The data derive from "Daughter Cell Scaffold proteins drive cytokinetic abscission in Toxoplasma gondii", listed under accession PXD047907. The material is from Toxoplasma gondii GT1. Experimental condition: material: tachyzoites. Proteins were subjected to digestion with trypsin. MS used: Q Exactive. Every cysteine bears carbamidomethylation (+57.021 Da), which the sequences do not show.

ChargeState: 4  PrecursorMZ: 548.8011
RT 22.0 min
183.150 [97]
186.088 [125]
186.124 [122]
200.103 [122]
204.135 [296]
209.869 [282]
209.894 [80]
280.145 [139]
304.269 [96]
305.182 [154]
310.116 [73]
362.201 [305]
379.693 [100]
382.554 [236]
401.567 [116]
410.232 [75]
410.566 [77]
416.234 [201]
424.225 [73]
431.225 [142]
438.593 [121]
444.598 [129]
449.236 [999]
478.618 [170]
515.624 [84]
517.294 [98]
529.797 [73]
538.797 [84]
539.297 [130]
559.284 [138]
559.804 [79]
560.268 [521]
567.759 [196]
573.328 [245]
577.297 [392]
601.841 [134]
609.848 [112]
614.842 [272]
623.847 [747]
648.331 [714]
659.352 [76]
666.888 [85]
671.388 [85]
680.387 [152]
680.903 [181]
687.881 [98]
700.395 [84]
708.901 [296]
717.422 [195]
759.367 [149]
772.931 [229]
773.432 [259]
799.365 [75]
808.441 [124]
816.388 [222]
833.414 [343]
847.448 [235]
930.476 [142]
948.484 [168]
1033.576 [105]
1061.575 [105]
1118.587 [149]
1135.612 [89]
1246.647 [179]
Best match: GIKPILDRHDTIGQAQSGTGK, very high, 99%
Elemental formula: C93H158N30O31
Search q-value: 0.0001
Stretches of unproven order: G1-D10, G20-K21
Annotation:
y2	204.14
y3	305.18
y4	362.20
y5	449.24
y6	577.30
y7	648.33
y9	833.41
b10 2+	573.33
b10 3+	382.55
b11 2+	623.85
b11 3+	416.23
b12 2+	680.39
b13 2+	708.90
b14 2+	772.93
b14 3+	515.62
b15 2+	808.44
b15 3+	539.30
y2-H2O	186.12
y5-H2O	431.23
y6-H2O	559.28
y6-NH3	560.27
y6-H2O 2+	280.15
y8-NH3	759.37
y8-H2O 2+	379.69
y9-NH3	816.39
b11-H2O 2+	614.84
b12-H2O 2+	671.39
b13-NH3 2+	700.40
internal GQ	186.09
internal QA	200.10
b14 2+ 13C	773.43